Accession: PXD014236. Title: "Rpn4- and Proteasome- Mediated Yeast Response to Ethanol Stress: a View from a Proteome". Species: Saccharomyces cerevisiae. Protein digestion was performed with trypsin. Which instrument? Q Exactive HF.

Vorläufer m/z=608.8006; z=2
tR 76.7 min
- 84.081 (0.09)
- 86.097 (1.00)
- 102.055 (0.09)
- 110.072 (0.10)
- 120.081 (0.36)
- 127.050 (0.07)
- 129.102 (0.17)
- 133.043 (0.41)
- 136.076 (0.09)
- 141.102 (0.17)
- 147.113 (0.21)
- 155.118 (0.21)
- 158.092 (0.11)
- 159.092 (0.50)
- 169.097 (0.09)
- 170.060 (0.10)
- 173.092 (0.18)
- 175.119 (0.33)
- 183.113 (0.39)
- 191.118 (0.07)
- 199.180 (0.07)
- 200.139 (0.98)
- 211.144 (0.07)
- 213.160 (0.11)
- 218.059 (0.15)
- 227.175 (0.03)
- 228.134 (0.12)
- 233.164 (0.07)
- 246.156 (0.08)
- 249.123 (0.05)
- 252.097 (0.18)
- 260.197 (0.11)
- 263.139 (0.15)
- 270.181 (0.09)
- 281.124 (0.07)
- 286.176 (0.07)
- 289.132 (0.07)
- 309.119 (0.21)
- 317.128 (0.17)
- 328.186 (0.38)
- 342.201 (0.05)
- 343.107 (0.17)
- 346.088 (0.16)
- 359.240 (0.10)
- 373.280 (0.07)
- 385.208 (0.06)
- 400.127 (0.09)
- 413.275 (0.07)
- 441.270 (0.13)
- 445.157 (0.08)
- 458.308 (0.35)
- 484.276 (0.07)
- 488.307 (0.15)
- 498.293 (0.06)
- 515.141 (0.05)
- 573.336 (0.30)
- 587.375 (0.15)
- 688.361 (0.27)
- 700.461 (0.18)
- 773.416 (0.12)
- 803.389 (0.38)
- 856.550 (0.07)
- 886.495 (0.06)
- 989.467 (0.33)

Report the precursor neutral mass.
Taking the proton mass 1.00728 off the m/z and then multiplying by 2 gives 1215.587 Da.

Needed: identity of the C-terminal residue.
Arginine, i.e. R.

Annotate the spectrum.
{"175.119": "y1 +R", "246.156": "y2 +A", "359.240": "y3 +L", "458.308": "y4 +V", "573.336": "y5 +D", "688.361": "y6 +D", "803.389": "y7 +D", "989.467": "y8 +W", "228.134": "b2 +NL", "158.092": "y1-NH3", "200.139": "a2", "213.160": "internal VL", "328.186": "internal DVL", "346.088": "internal DDD", "445.157": "internal DDDV", "86.097": "imm L/I", "159.092": "imm W"}

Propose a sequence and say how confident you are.
1. NLWDDDVLAR (prob. 0.99)

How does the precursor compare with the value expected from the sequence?
Theory gives m/z 608.8015; the error is then -1.4 ppm.

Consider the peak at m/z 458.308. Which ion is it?
m/z 458.308 = y4; the last 4 residues (VLAR), charge 1+.